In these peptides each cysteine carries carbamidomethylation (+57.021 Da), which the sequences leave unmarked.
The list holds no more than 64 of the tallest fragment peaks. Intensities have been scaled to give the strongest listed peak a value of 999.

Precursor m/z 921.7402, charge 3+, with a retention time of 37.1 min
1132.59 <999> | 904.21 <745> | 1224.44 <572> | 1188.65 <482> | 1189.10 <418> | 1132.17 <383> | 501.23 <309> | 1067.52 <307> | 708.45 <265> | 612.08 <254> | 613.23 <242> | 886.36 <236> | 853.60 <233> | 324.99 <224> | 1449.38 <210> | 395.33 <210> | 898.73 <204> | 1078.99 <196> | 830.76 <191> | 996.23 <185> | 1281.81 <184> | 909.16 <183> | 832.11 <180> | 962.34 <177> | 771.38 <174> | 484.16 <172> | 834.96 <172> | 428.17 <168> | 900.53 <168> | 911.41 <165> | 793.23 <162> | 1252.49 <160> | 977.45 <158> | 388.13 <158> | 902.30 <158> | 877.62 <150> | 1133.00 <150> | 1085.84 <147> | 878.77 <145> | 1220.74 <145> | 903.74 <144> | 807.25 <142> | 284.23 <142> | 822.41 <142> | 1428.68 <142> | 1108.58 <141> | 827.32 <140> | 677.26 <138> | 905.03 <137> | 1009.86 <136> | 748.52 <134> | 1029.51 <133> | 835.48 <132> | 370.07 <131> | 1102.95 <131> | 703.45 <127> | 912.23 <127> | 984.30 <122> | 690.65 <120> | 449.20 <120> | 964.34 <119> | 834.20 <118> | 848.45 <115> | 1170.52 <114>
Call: TGSAAIEDDDEDESSRPTQQAPAGSTK
Assignment confidence: 90%
Chemical formula: C109H175N33O51 | Monoisotopic mass: 2762.2115 Da | Precursor mass error: -4.6 ppm | Explained intensity: 20% | Cleavages seen: 6 of 26 | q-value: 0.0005 | From protein: Double-strand break repair protein (AB1Y20_002019, A0AB34J9S9) | Protein positions: 639-665 | Observed mass: 2762.199 Da | Order not shown by the fragments: T1-A4, E7-D8, D9-E13, S14-A21, P22-K27
Peak assignments:
1132.59 <999> <n/a> | 904.21 <745> <n/a> | 1224.44 <572> <y23²⁺> | 1188.65 <482> <y22²⁺> | 1189.10 <418> <n/a> | 1132.17 <383> <y21²⁺> | 501.23 <309> <b6> | 1067.52 <307> <n/a> | 708.45 <265> <y14²⁺> | 612.08 <254> <n/a> | 613.23 <242> <n/a> | 886.36 <236> <n/a> | 853.60 <233> <n/a> | 324.99 <224> <n/a> | 1449.38 <210> <n/a> | 395.33 <210> <n/a> | 898.73 <204> <n/a> | 1078.99 <196> <n/a> | 830.76 <191> <y16²⁺ or b16-H2O²⁺> | 996.23 <185> <n/a> | 1281.81 <184> <n/a> | 909.16 <183> <n/a> | 832.11 <180> <n/a> | 962.34 <177> <n/a> | 771.38 <174> <n/a> | 484.16 <172> <n/a> | 834.96 <172> <n/a> | 428.17 <168> <n/a> | 900.53 <168> <n/a> | 911.41 <165> <n/a> | 793.23 <162> <n/a> | 1252.49 <160> <n/a> | 977.45 <158> <n/a> | 388.13 <158> <b5> | 902.30 <158> <n/a> | 877.62 <150> <n/a> | 1133.00 <150> <n/a> | 1085.84 <147> <n/a> | 878.77 <145> <n/a> | 1220.74 <145> <n/a> | 903.74 <144> <n/a> | 807.25 <142> <n/a> | 284.23 <142> <n/a> | 822.41 <142> <n/a> | 1428.68 <142> <n/a> | 1108.58 <141> <n/a> | 827.32 <140> <n/a> | 677.26 <138> <n/a> | 905.03 <137> <n/a> | 1009.86 <136> <y19²⁺> | 748.52 <134> <n/a> | 1029.51 <133> <n/a> | 835.48 <132> <n/a> | 370.07 <131> <n/a> | 1102.95 <131> <b21²⁺> | 703.45 <127> <n/a> | 912.23 <127> <n/a> | 984.30 <122> <n/a> | 690.65 <120> <n/a> | 449.20 <120> <n/a> | 964.34 <119> <n/a> | 834.20 <118> <n/a> | 848.45 <115> <n/a> | 1170.52 <114> <n/a>

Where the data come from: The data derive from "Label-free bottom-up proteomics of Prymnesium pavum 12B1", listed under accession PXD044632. Source organism: Prymnesium parvum. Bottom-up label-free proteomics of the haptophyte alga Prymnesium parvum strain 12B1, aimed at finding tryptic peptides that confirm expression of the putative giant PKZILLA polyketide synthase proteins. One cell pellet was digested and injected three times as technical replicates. Recorded for this sample: strain: 12B1; material: lyophilized cell pellet; extract: tryptic peptides (urea/SDS lysate). The digest was prepared with trypsin. Recorded with CID fragmentation (instrument: Orbitrap Fusion). MS2 resolution: low (0.5 m/z tolerance).